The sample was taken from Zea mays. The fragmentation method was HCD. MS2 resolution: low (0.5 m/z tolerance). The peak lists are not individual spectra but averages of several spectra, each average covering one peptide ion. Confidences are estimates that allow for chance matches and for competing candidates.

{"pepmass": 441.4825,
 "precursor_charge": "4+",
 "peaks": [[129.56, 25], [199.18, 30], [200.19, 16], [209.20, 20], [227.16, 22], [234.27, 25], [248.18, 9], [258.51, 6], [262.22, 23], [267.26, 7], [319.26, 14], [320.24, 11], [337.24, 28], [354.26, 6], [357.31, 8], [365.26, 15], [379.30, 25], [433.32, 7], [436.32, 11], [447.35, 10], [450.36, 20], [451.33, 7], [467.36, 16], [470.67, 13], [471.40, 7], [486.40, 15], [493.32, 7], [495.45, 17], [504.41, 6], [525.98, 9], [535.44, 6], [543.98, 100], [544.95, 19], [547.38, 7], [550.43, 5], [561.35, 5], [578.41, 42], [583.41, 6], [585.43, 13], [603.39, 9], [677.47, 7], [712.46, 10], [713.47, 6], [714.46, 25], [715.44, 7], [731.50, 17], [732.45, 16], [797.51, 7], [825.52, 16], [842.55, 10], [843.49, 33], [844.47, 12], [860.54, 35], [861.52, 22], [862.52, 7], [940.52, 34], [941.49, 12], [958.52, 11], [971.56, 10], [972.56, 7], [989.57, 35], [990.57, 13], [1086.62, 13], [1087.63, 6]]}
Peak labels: 262.22 -> y2 +DK, 504.41 -> y4 +EL, 731.50 -> y6 +AR, 860.54 -> y7 +E, 989.57 -> y8 +E, 495.45 -> y8^2+, 1086.62 -> y9 +P, 543.98 -> y9^2+, 825.52 -> y14^2+, 379.30 -> b3 +LQH, 450.36 -> b4 +A, 578.41 -> b5 +Q, 677.47 -> b6 +V, 714.46 -> y6-NH3, 842.55 -> y7-H2O, 843.49 -> y7-NH3, 971.56 -> y8-H2O, 433.32 -> b4-NH3, 561.35 -> b5-NH3, 550.43 -> a5, 486.40 -> y8-H2O^2+ or y4-H2O, 451.33 -> b4 isotope, 715.44 -> y6-NH3 isotope, 844.47 -> y7-NH3 isotope, 861.52 -> y7 isotope, 990.57 -> y8 isotope, 1087.63 -> y9 isotope
Possible identities:
* LQHAQVPEEARELDK	99%
Chemical formula: C75H123N23O26
Theoretical neutral mass: 1761.9010 Da
Share of listed intensity explained: 52%
Order not fixed by the main ion series: Q2-H3, A10-R11, E12-L13, D14-K15